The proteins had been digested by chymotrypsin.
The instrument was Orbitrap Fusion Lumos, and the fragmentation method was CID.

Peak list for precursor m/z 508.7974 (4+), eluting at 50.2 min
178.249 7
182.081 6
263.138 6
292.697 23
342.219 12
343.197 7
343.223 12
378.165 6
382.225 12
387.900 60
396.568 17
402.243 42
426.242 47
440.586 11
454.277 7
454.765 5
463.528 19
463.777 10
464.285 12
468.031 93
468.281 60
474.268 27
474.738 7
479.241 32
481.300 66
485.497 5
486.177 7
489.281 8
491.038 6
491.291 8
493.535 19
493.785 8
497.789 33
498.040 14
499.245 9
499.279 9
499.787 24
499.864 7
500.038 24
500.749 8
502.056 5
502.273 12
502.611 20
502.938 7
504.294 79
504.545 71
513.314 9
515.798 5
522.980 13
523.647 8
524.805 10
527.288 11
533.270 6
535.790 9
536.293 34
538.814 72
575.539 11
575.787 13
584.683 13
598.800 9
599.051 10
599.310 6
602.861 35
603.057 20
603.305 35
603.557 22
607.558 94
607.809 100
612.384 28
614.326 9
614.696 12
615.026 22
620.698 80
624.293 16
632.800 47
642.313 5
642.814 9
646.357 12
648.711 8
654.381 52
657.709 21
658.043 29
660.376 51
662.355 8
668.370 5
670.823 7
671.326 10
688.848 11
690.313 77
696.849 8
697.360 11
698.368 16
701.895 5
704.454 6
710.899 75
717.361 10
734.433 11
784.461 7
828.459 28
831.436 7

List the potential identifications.
ATARLVTDKDLQLIRRY
Reliability: firm, 99%
Lower-ranked matches: n/a

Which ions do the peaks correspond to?
620.70,y15³⁺
504.29,prec-H2O⁴⁺
710.90,y11²⁺
538.81,y8²⁺
504.55,prec-NH3⁴⁺
481.30,y7²⁺
654.38,y16³⁺
660.38,y10²⁺
402.24,y9³⁺
602.86,y9²⁺
536.29,b10²⁺
612.38,b6
828.46,b8
474.27,y11³⁺
440.59,y10³⁺
527.29,b10-H2O²⁺
513.31,b5
491.29,y16⁴⁺ M+1
491.04,y16⁴⁺
182.08,y1
701.90,y11-H2O²⁺